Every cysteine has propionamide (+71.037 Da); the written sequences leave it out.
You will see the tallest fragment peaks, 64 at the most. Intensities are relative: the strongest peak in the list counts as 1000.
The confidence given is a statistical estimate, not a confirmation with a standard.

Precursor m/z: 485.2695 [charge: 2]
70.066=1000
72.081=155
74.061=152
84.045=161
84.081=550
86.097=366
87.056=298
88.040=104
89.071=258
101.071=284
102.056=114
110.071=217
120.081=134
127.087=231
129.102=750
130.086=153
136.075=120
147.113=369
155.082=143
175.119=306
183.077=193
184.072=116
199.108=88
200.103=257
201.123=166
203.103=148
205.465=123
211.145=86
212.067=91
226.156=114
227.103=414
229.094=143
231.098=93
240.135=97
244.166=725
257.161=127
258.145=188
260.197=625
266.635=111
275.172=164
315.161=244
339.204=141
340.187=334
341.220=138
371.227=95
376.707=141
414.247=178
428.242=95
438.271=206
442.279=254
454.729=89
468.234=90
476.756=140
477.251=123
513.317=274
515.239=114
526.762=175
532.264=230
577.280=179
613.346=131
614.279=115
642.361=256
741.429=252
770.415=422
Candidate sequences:
  NNFRPPPK | very strong
Modified residues: none; Theoretical neutral mass: 968.5192 Da; Precursor error: +5.4 ppm; Explained intensity: 40%; Bond coverage: 6 of 7; Organism: Homo sapiens; Observed mass: 968.524 Da
Ions assigned: 147.113: y1; 244.166: y2; 341.220: y3; 438.271: y4; 371.227: y6^2; 428.242: y7^2; 229.094: b2; 532.264: b4; 266.635: b4^2; 315.161: b5^2; 129.102: y1-18; 130.086: y1-17; 226.156: y2-18; 212.067: b2-17; 515.239: b4-17; 87.056: a1; 476.756: prec-17^2; 70.066: immonium P; 84.081: immonium K-17; 120.081: immonium F

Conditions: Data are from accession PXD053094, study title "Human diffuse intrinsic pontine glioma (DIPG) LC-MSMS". Species sampled: Homo sapiens. Whole-cell lysates of DIPG cells immunoprecipitated with anti-Flag affinity gel, eluates run on SDS-PAGE, Coomassie-stained bands excised, in-gel digested and analysed by LC-MS/MS on a Q Exactive HF; database search against human UniProt at 1% FDR. Recorded for this sample: material: anti-Flag immunoprecipitate from whole-cell lysate; extract: Flag affinity pull-down, SDS-PAGE gel bands. Digestion enzyme: trypsin. Fragmentation: HCD; instrument: Q Exactive HF.